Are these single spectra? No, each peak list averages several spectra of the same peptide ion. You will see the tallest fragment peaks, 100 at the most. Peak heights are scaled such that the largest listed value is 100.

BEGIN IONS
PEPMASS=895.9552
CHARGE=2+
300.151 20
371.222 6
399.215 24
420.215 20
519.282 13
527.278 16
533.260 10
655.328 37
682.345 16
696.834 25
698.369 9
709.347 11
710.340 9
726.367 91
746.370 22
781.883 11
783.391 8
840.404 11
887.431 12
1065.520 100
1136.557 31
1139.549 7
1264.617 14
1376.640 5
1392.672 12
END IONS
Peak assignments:
300.15 → b3
371.22 → a4
399.22 → b4
420.22 → y4
519.28 → y5
527.28 → b5
533.26 → y10 2+
655.33 → b6
682.35 → y6
696.83 → y13 2+
698.37 → a7
709.35 → b7-NH3
710.34 → b7-NH3 13C
726.37 → b7
746.37 → y14 2+
781.88 → y15 2+
783.39 → y7
840.40 → y8
887.43 → precursor-NH3 2+
1065.52 → y10
1136.56 → y11
1264.62 → y12
1392.67 → y13
Proposed peptides:
1) DLAVQQAPQGTYVSASR: almost certain
Mods: none | Monoisotopic mass: 1789.8959 Da | Share of listed intensity explained: 98% | Cleavages seen: 11 of 16 | Stretches of unproven order: D1-L2, P8-Q9, S14-R17

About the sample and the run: The sample was sourced from Zea mays. For these spectra the fragmentation method was CID.